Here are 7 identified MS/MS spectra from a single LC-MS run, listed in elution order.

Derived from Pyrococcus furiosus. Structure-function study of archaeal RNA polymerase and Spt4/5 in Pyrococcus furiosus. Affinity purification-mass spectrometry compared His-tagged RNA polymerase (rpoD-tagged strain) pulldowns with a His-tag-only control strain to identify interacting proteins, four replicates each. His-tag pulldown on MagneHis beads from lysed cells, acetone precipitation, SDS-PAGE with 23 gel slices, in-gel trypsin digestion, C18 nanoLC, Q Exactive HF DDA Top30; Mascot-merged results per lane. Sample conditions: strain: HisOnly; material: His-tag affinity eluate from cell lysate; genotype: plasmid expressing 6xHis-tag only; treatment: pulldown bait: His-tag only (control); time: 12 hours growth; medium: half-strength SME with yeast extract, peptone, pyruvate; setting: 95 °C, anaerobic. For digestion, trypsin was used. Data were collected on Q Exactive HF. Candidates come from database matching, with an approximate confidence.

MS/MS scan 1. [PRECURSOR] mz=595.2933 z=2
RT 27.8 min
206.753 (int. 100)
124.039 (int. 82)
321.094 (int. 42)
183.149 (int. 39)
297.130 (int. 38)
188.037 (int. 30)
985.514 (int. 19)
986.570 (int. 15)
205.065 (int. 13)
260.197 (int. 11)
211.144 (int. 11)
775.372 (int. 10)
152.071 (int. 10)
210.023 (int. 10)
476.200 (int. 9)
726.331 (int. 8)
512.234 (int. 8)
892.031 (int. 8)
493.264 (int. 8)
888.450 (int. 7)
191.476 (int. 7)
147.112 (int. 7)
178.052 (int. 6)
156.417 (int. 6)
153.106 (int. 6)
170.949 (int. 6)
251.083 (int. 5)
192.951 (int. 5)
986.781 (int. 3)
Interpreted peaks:
* 985.514 = y9
* 205.065 = b2
* 260.197 = y2
* 775.372 = y7
* 493.264 = y9^2
* 888.450 = y8
* 147.112 = y1
Likeliest peptide: GM[Oxidation]PLADDVDLK (fairly confident, 90%)

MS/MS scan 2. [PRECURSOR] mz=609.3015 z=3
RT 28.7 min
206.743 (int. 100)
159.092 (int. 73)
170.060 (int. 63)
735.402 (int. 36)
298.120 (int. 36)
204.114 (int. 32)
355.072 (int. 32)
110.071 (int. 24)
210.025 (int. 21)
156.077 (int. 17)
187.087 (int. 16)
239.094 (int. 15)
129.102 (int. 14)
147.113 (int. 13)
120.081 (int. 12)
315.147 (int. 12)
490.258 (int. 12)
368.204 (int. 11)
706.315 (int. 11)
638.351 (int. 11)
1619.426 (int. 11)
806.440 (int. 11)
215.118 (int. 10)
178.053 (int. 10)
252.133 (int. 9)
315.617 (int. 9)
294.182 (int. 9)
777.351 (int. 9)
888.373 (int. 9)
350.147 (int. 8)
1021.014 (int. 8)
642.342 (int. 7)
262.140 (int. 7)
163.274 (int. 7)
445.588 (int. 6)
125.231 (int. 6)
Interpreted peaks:
* 159.092 = Imm-W
* 735.402 = y7
* 298.120 = b2-NH3
* 110.071 = Imm-H
* 129.102 = y1-H2O
* 147.113 = y1
* 120.081 = Imm-F
* 315.147 = b2
* 368.204 = y7^2
* 638.351 = y6
* 806.440 = y8
* 294.182 = y2
* 350.147 = internal PDH
Likeliest peptide: WQPDHAGEVAPTAATFK (fairly confident, 90%)

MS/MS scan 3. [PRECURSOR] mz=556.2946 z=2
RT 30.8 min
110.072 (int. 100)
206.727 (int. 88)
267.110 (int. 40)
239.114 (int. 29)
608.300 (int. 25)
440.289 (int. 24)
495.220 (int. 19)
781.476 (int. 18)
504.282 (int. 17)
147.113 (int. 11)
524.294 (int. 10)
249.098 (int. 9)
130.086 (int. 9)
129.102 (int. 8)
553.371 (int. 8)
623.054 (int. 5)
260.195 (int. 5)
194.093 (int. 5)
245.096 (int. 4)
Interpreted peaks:
* 110.072 = Imm-H
* 267.110 = b2
* 239.114 = a2
* 608.300 = b5
* 495.220 = b4
* 781.476 = y7-CH4SO
* 504.282 = y4
* 147.113 = y1
* 524.294 = prec-CH4SO^2
* 249.098 = b2-H2O
* 130.086 = y1-NH3
* 129.102 = y1-H2O
* 553.371 = y5-CH4SO
* 260.195 = y2
* 245.096 = internal PM[Oxidation]
Likeliest peptide: HEIDLPM[Oxidation]LK (confident, 99%)

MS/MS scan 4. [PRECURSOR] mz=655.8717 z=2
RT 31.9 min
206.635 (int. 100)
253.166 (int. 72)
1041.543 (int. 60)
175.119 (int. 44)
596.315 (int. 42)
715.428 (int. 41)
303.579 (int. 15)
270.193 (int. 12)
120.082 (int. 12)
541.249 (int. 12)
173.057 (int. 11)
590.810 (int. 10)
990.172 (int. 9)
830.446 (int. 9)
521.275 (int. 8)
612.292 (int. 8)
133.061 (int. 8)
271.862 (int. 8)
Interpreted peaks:
* 253.166 = b2-NH3
* 1041.543 = y9
* 175.119 = y1
* 596.315 = b5
* 715.428 = y6
* 270.193 = b2
* 590.810 = y10-NH3^2
* 830.446 = y7
* 521.275 = y9^2
Likeliest peptide: IRPNDWVGVVR (fairly confident, 90%)

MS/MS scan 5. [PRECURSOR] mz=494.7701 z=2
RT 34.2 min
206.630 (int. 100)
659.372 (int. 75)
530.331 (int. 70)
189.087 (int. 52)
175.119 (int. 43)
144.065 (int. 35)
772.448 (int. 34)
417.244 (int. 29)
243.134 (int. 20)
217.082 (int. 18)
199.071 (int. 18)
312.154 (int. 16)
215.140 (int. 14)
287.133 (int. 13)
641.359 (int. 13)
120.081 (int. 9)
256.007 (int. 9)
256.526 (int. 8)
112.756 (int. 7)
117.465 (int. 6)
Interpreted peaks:
* 659.372 = y5
* 530.331 = y4
* 189.087 = a2
* 175.119 = y1
* 772.448 = y6
* 417.244 = y3
* 243.134 = internal LE
* 217.082 = b2
* 199.071 = b2-H2O
* 312.154 = b3-H2O
* 215.140 = internal TL
* 287.133 = y2-NH3
* 641.359 = y5-H2O
Likeliest peptide: DTLEILER (confident, 99%)

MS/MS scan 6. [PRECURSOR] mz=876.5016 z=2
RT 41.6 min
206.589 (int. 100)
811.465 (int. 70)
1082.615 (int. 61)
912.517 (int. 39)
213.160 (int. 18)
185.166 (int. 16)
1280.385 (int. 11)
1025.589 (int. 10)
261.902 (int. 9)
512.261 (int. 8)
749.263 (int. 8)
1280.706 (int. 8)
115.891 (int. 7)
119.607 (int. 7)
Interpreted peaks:
* 811.465 = y7
* 1082.615 = y10
* 912.517 = y8
* 213.160 = b2
* 185.166 = a2
* 1025.589 = y9
Likeliest peptide: VLETNLGITPPTEIVR (fairly confident, 90%)

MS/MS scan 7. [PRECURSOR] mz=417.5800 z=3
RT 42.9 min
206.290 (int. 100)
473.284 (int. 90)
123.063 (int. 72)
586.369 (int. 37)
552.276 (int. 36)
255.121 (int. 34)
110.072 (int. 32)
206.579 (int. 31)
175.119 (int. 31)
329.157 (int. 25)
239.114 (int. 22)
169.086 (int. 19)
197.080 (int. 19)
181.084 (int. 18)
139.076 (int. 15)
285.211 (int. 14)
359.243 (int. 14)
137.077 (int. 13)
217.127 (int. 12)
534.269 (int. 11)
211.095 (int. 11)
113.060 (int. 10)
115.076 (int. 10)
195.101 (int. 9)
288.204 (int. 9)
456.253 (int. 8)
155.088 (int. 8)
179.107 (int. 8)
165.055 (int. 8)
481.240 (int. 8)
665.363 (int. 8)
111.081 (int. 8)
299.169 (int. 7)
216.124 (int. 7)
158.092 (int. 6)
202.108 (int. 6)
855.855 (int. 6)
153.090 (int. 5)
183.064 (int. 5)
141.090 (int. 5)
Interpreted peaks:
* 473.284 = y4
* 586.369 = y5
* 552.276 = b5
* 110.072 = Imm-H
* 175.119 = y1
* 239.114 = b2
* 359.243 = y3
* 534.269 = b5-H2O
* 288.204 = y2
* 456.253 = y4-NH3
* 481.240 = b4
* 665.363 = b6
* 158.092 = y1-NH3
Likeliest peptide: HTLEALINALR (confident, 99%)